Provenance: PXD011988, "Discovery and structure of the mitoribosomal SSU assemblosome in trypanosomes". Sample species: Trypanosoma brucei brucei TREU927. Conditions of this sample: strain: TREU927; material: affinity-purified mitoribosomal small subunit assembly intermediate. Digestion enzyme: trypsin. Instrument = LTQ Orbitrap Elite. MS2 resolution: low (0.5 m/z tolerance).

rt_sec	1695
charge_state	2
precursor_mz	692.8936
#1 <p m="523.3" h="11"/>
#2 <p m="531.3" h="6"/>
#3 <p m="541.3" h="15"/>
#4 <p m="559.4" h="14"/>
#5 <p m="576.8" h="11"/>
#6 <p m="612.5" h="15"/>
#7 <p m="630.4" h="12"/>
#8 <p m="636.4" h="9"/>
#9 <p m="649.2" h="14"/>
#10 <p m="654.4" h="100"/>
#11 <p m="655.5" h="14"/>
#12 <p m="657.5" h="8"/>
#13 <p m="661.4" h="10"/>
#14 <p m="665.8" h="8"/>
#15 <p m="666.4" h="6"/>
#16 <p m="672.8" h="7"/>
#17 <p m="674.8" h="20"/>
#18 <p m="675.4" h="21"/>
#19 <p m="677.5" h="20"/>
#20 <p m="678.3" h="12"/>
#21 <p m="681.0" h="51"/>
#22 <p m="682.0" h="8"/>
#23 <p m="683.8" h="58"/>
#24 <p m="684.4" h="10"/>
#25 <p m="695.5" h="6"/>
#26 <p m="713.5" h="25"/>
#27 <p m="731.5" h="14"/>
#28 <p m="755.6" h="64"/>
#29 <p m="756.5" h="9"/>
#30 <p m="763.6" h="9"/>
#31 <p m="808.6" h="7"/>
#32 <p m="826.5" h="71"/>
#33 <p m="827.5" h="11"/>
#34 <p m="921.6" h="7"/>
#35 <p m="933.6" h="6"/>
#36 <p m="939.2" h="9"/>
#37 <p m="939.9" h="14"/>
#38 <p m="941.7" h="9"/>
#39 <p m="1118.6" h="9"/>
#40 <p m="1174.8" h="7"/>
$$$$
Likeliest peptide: ITGSSIATPPALTR (prob. 90%)
Elemental formula: C60H105N17O20 | Calculated monoisotopic mass: 1383.7722 Da | Bond coverage: 3 of 13 | Protein: RNA-editing substrate-binding complex 6 protein domain-containing protein (Tb10.6k15.0310, Q389X9) | Position in protein: 393-406 | Species: Trypanosoma brucei
Fragment ions:
531.3	a6
541.3	b6-H2O
559.4	b6
612.5	b7-H2O
630.4	b7
654.4	y6
655.5	y6 isotope
683.8	prec-H2O^2+
713.5	b8-H2O
731.5	b8
755.6	y7
756.5	y7 isotope
808.6	y8-H2O
826.5	y8
827.5	y8 isotope
921.6	y9-H2O